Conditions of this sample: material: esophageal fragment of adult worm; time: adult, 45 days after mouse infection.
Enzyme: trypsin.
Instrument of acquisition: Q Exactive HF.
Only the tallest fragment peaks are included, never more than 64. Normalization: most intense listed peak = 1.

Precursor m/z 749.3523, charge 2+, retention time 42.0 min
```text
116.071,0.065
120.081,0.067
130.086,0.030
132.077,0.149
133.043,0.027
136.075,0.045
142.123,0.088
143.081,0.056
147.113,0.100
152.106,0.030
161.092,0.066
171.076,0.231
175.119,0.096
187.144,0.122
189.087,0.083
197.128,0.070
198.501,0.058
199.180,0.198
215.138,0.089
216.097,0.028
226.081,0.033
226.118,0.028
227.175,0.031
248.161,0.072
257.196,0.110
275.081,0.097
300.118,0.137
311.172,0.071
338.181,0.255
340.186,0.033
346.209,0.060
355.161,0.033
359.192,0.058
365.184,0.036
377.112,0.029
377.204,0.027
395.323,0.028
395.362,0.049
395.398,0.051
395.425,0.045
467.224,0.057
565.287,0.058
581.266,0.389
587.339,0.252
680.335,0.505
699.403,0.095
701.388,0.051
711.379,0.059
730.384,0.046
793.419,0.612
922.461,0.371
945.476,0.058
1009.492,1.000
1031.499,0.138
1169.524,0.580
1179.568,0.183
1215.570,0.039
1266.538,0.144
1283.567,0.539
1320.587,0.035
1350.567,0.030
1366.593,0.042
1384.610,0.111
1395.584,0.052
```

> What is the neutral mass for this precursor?
A neutral mass of 1496.690 Da follows from (m/z − 1.00728) × 2.

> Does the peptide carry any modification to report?
Yes, report carbamidomethylation on C4.

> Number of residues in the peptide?
It contains 12 residues.

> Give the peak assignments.
175.119 (y1), 338.181 (y2), 467.224 (y3), 581.266 (y4), 680.335 (y5), 793.419 (y6), 922.461 (y7), 1009.492 (y8), 1169.524 (y9), 1283.567 (y10), 1384.610 (y11), 215.138 (b2), 1266.538 (y10-NH3), 1366.593 (y11-H2O), 197.128 (b2-H2O), 311.172 (b3-H2O), 187.144 (a2), 216.097 (internal TN), 275.081 (internal NC[+57.0215]), 377.112 (internal C[+57.0215]SE), 133.043 (Imm-C(cam)), 136.075 (Imm-Y)

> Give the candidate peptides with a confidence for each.
LTNC[+57.0215]SELVNEYR, near certain, 99%